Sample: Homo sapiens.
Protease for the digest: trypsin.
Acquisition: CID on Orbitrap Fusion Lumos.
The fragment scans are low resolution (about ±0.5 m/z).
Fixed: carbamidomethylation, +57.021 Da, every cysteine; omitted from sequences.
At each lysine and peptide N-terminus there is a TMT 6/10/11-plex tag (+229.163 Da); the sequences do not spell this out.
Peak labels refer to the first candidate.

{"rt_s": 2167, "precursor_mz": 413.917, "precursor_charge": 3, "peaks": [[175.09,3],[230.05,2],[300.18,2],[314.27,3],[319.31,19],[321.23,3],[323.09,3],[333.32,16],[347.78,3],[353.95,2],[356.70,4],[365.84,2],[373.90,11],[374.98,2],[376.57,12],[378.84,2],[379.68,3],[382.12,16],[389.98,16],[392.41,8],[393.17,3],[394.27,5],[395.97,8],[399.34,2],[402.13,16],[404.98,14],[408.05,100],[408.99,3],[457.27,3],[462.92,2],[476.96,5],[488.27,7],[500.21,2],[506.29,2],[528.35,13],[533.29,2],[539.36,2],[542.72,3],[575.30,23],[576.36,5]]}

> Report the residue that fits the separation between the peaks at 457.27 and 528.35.
The spacing comes out at 71.08. That corresponds to alanine (A), residue mass 71.04.

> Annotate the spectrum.
175.09 → y1
488.27 → y4
575.30 → y5
356.70 → y6(2+)
457.27 → b2
528.35 → b3
333.32 → b4(2+)
376.57 → b5(2+)
408.05 → precursor-H2O(3+)
576.36 → y5 13C

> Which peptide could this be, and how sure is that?
VQAHSSLIR, almost certain

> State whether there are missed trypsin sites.
Count: 0.